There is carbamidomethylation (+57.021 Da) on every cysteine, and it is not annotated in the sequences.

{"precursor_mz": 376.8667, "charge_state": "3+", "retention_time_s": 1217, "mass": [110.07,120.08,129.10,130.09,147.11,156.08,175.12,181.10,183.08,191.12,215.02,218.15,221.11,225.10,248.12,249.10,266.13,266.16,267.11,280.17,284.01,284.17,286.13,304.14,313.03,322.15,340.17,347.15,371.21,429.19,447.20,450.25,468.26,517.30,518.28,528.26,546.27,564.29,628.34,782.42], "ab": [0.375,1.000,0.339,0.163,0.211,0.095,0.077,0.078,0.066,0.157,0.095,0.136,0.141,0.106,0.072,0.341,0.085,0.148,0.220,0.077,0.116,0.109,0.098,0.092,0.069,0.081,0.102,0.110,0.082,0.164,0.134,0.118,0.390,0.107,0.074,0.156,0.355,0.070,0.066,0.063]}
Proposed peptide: FAQHQAEVAK (confidence 90%)
PTMs: none
Elemental formula: C50H77N15O15
Precursor mass error: +5.2 ppm
From protein: Chloride channel CLIC-like protein 1 (CLCC1, Q96S66)
Neutral mass: 1127.578 Da
Peaks accounted for:
  110.07 imm(H)
  120.08 imm(F)
  129.10 y1-H2O
  130.09 y1-NH3
  147.11 y1
  191.12 a2
  218.15 y2
  517.30 y5
  628.34 y6-NH3
  782.42 y7

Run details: The material is from Homo sapiens. Fragmentation: HCD.